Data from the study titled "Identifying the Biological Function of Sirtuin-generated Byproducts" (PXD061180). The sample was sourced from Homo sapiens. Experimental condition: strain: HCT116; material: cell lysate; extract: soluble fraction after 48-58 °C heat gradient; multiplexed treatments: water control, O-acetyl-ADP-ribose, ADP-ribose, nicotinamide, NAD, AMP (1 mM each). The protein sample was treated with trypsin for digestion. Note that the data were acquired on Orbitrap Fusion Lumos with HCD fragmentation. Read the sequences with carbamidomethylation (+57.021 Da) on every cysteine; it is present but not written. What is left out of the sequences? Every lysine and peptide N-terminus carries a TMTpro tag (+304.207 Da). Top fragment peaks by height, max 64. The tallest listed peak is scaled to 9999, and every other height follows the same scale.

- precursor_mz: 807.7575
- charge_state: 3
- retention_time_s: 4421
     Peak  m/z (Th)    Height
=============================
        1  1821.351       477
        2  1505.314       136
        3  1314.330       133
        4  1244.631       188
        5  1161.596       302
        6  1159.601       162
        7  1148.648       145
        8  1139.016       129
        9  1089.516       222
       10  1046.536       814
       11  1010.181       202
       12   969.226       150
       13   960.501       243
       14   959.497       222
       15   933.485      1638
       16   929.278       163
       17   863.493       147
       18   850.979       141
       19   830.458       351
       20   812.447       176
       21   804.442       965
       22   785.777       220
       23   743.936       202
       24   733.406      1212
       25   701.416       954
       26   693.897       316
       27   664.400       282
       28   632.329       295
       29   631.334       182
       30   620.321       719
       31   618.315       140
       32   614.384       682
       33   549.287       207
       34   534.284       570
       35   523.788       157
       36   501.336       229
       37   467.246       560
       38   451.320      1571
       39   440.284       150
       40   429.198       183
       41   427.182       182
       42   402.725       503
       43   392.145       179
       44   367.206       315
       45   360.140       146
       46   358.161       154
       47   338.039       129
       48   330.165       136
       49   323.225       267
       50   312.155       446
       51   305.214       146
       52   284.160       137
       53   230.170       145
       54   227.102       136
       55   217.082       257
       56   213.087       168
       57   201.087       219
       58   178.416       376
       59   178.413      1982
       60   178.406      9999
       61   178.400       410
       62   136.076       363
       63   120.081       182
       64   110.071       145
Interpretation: DEAIAELDTLSEESYK, very high
Chemical formula: C93[13C]14H171N19[15N]4O39
Precursor error: +2.1 ppm
Bond coverage: 12 of 15
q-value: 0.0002
From protein: 14-3-3 protein zeta/delta (YWHAZ, P63104)
Position in protein: 197-212
Species: Homo sapiens
Precursor neutral mass: 2420.251 Da
Cleavage: one end was not made by the enzyme
Peaks accounted for: b6 (933.485) | y1 (451.320) | b4 (733.406) | b5 (804.442) | y3 (701.416) | y6 (1046.536) | b3 (620.321) | y2 (614.384) | internal LDT-H2O (312.155) | Imm-Y (136.076) | y4 (830.458) | b8 (1161.596) | y5 13C (960.501) | y5 (959.497) | b2 (549.287) | b9-H2O (1244.631) | internal AELD (429.198) | y4-H2O (812.447) | internal ELD (358.161) | intact tag (305.214) | internal LDT (330.165)